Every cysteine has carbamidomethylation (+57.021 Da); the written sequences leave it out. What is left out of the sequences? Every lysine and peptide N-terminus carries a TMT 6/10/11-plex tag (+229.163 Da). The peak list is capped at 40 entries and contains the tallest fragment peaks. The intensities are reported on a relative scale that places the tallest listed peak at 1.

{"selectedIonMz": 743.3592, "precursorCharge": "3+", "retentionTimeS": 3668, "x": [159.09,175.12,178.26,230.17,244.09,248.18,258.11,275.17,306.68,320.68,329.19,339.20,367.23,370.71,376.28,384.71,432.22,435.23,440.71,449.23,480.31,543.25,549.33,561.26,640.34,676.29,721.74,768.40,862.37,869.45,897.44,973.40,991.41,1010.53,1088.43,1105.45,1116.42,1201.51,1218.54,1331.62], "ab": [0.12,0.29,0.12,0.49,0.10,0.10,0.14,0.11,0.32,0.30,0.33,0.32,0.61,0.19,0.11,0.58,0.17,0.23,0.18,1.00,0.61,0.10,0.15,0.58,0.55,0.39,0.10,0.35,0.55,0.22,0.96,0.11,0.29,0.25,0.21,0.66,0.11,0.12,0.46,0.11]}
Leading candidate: HLCQEIINEWDEQER (near certain)
Elemental formula: C92[13C]4H147N26[15N]O32S
Monoisotopic mass: 2227.0531 Da
Mass error: +1.2 ppm
Matched intensity: 83%
Bonds covered: 13 of 14
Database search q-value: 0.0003
Residues whose order the peaks leave open: Q13-E14
Matched peaks: 159.09 Imm-W | 175.12 y1 | 230.17 intact tag | 244.09 internal-NE | 258.11 internal-QE | 320.68 b3^2+ | 367.23 b1 | 384.71 b4^2+ | 432.22 y3 | 440.71 b5-NH3^2+ | 449.23 b5^2+ | 480.31 b2 | 543.25 y4-H2O | 561.26 y4 | 640.34 b3 | 676.29 y5 | 768.40 b4 | 862.37 y6 | 869.45 a5 | 897.44 b5 | 973.40 y7-H2O | 991.41 y7 | 1010.53 b6 | 1088.43 y8-NH3 | 1105.45 y8 | 1201.51 y9-NH3 | 1218.54 y9 | 1331.62 y10

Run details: Source species: Cricetulus griseus. Digestion of the proteins employed trypsin. How were the spectra acquired? On Orbitrap Fusion Lumos, using HCD.